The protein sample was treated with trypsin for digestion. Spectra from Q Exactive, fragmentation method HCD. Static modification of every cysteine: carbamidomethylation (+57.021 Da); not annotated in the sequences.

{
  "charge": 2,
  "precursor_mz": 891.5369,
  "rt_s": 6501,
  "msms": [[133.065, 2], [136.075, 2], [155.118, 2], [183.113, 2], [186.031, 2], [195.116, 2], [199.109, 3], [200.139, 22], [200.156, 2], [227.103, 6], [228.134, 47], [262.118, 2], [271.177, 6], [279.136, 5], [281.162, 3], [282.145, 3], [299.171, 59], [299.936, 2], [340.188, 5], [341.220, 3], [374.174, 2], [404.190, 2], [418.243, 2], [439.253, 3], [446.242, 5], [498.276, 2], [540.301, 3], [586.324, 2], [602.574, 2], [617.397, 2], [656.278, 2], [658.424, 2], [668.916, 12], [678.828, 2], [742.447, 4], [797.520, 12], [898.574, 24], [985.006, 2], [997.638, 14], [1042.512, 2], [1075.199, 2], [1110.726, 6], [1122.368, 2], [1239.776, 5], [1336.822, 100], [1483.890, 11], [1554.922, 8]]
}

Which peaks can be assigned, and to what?
199.109 (internal-TP), 200.139 (a2), 227.103 (internal-PE), 228.134 (b2), 271.177 (a3), 281.162 (b3-H2O), 282.145 (b3-NH3), 299.171 (b3), 340.188 (internal-PEL), 374.174 (internal-FPE), 418.243 (a4), 439.253 (internal-PELV), 446.242 (b4), 540.301 (internal-PELVT), 668.916 (y12 2+), 742.447 (y13 2+), 797.520 (y7), 898.574 (y8), 997.638 (y9), 1110.726 (y10), 1239.776 (y11), 1336.822 (y12), 1483.890 (y13), 1554.922 (y14)

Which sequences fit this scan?
NIAFPELVTPVIISLR
P(correct): 90%

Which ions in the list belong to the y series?
y7, y8, y9, y10, y11, y12, y13 and y14.

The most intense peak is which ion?
The ion at m/z 1336.822 is y12, corresponding to the last 12 residues (PELVTPVIISLR), charge 1+.

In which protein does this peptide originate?
Nucleolar complex protein 2 (NOC2, P39744), residues 581 to 596.